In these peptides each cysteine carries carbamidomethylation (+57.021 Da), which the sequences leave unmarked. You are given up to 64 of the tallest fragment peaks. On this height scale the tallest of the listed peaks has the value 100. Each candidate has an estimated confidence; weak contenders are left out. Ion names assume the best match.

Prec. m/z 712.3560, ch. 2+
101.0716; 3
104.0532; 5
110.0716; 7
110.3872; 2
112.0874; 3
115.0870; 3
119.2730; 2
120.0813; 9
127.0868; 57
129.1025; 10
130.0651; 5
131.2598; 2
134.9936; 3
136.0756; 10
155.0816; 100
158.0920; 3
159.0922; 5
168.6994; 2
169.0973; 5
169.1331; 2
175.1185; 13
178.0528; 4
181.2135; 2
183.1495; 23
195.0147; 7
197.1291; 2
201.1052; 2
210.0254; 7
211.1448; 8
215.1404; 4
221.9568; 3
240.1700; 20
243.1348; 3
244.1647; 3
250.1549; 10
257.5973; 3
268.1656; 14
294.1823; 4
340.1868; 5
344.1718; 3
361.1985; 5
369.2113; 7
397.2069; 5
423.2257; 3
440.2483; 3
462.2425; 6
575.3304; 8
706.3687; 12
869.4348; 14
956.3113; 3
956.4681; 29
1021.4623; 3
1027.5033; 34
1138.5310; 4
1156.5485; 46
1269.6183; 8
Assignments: y1+ 175.1185, y2+ 361.1985, y3+ 462.2425, y4+ 575.3304, y5+ 706.3687, y6+ 869.4348, y7+ 956.4681, y8+ 1027.5033, y9+ 1156.5485, y10+ 1269.6183, b2+ 155.0816, b3+ 268.1656, b4+ 397.2069, y1-NH3+ 158.0920, y2-NH3+ 344.1718, y9-H2O+ 1138.5310, b3-H2O+ 250.1549, a2+ 127.0868, a3+ 240.1700, a4+ 369.2113, PI-CO internal 183.1495, LT-H2O internal 197.1291, PI internal 211.1448, LT internal 215.1404, IE internal 243.1348, PIE internal 340.1868, Imm-M 104.0532, Imm-R-NH3 112.0874, Imm-Y 136.0756, Imm-W 159.0922
Peptide candidates: {"GPIEASYMLTWR": "firm, 98%"}
Theoretical neutral mass: 1422.6966 Da; Cleavages seen: 10 of 11; Protein's organism: Leishmania tarentolae; Measured neutral mass: 1422.697 Da; Residues whose order the peaks leave open: G1-P2

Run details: Species in the dataset: Leishmania tarentolae and Trypanosoma cruzi cruzi. Proteins precipitated in cold ammonium acetate/methanol, digested with trypsin, analysed by nanoLC-MS/MS on a Q Exactive Plus with EASY-nanoLC 1000, label-free. Proteins were cut into peptides with trypsin.